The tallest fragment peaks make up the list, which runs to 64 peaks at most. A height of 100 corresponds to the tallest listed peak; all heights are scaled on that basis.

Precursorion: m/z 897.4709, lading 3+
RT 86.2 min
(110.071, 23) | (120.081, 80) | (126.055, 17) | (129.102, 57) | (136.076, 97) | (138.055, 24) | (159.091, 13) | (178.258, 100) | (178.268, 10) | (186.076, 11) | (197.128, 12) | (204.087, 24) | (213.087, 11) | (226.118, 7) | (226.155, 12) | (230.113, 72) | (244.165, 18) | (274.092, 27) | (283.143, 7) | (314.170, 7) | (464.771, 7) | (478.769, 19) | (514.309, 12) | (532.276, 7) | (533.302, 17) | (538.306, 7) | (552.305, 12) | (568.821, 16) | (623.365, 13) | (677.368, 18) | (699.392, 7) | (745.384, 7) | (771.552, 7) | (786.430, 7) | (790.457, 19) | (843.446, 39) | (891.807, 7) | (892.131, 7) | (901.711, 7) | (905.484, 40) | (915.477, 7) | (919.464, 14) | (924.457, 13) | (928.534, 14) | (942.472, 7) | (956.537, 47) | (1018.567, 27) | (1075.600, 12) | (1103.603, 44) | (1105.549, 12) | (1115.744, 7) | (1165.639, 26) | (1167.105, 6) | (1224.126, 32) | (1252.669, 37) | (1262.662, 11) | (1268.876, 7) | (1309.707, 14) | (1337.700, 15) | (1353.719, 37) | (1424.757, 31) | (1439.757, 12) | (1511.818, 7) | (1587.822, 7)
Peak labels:
- F immonium, 120.081
- y1-H2O, 129.102
- Y immonium, 136.076
- y2-H2O, 226.155
- y2, 244.165
- b9(2+), 478.769
- y4, 514.309
- b10(2+), 552.305
- b6, 623.365
- y5, 677.368
- b7, 786.430
- y6, 790.457
- b8, 843.446
- prec-NH3(3+), 891.807
- y7, 905.484
- y15-H2O(2+), 915.477
- a9, 928.534
- b17-NH3(2+), 942.472
- b9, 956.537
- y8, 1018.567
- a10, 1075.600
- b10, 1103.603
- y9, 1165.639
- b20(2+), 1167.105
- b21(2+), 1224.126
- y10, 1252.669
- a12, 1309.707
- b12, 1337.700
- y11, 1353.719
- y12, 1424.757
- y13, 1587.822
Ranking:
#1 GPRNVVYGIFYATSFLDLYRNPK - 0.99
Mods: none
Calculated monoisotopic mass: 2689.4017 Da
Share of listed intensity explained: 60%
Backbone bonds with an ion: 16 of 22
Source protein: Sortilin-related receptor (SORL1, Q92673)
Protein's organism: Homo sapiens
Neutral mass: 2689.391 Da
Order not fixed by the main ion series: G1-V6, P22-K23

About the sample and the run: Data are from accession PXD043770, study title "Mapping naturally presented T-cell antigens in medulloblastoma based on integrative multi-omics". Sample organism: Homo sapiens. Experimental condition: material: brain tumor tissue; clinical group: medulloblastoma; extract: HLA class II immunoprecipitation (Tü39 and L243). Prep note: protease digestion skipped. Setup: Orbitrap Fusion Lumos, HCD.